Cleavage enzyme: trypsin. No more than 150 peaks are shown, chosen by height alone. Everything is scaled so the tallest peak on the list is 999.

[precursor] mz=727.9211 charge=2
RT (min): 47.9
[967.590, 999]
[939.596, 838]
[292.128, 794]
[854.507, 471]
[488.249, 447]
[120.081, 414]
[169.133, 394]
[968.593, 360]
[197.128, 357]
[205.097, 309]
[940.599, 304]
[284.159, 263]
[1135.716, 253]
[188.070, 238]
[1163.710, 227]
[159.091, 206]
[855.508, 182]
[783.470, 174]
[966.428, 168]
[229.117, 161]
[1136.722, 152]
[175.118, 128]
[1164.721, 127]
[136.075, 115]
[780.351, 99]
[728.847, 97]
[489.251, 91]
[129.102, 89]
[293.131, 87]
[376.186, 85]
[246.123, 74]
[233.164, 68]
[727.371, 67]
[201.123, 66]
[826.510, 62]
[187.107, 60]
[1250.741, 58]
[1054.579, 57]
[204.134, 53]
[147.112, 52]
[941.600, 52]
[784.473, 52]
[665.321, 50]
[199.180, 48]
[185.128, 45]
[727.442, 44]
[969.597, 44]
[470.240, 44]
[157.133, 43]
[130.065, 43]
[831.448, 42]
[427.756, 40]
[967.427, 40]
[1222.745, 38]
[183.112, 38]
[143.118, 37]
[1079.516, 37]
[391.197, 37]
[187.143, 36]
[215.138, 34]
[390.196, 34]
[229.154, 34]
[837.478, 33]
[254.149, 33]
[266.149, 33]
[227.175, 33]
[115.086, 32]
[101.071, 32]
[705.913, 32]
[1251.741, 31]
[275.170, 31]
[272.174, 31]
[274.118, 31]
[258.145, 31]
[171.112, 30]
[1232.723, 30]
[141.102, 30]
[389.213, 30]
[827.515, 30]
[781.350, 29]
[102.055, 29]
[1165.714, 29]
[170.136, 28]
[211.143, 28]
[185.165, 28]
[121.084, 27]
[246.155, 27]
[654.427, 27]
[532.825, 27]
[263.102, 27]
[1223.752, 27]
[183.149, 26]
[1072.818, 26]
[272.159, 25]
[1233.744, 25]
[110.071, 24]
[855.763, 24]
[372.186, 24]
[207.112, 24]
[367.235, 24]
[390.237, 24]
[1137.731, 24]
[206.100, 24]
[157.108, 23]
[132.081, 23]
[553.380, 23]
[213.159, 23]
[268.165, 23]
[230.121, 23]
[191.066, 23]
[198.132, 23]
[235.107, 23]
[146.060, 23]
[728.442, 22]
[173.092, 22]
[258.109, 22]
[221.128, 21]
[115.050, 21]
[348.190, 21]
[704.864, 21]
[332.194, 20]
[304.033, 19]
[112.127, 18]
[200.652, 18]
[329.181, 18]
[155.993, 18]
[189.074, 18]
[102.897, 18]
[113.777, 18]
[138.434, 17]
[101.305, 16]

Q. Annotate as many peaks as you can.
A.
* 205.097 = y1 +W
* 292.128 = y2 +S
* 391.197 = y3 +V
* 488.249 = y4 +P
* 553.380 = b5
* 654.427 = b6 +T
* 783.470 = b7 +E
* 854.507 = b8 +A
* 427.756 = b8++
* 967.590 = b9 +I
* 532.825 = b10++ +P
* 1163.710 = b11 +V
* 1250.741 = b12 +S
* 274.118 = y2-H2O
* 470.240 = y4-H2O
* 837.478 = b8-NH3
* 1232.723 = b12-H2O
* 826.510 = a8
* 939.596 = a9
* 1135.716 = a11
* 1222.745 = a12
* 143.118 = LG-CO internal
* 157.133 = AI-CO internal
* 169.133 = PV-CO internal
* 171.112 = LG internal
* 183.149 = IP-CO internal
* 185.128 = AI internal
* 187.107 = VS internal
* 187.143 = LT-CO internal
* 197.128 = PV internal
* 199.180 = LL-CO internal
* 211.143 = IP internal
* 215.138 = LT internal
* 227.175 = LL internal
* 254.149 = GLT-H2O internal
* 266.149 = PVS-H2O internal
* 272.159 = GLT internal
* 284.159 = PVS internal
* 102.055 = imm(E)
* 159.091 = imm(W)
* 170.136 = PV-CO internal isotope
* 198.132 = PV internal isotope
* 206.100 = y1 isotope
* 293.131 = y2 isotope
* 489.251 = y4 isotope
* 784.473 = b7 isotope
* 827.515 = a8 isotope
* 855.508 = b8 isotope
* 940.599 = a9 isotope
* 941.600 = a9 2nd isotope
* 968.593 = b9 isotope
* 969.597 = b9 2nd isotope
* 1136.722 = a11 isotope
* 1137.731 = a11 2nd isotope
* 1164.721 = b11 isotope
* 1223.752 = a12 isotope
* 1251.741 = b12 isotope

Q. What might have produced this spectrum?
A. RLLGLTEAIPVSW, 0.99

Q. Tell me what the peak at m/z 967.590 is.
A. You are looking at b9 at m/z 967.590, which corresponds to the first 9 residues (RLLGLTEAI), charge 1+.

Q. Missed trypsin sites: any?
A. Yes; the enzyme missed 1, after R1.

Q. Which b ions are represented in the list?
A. b5, b6, b7, b8, b9, b10, b11 and b12.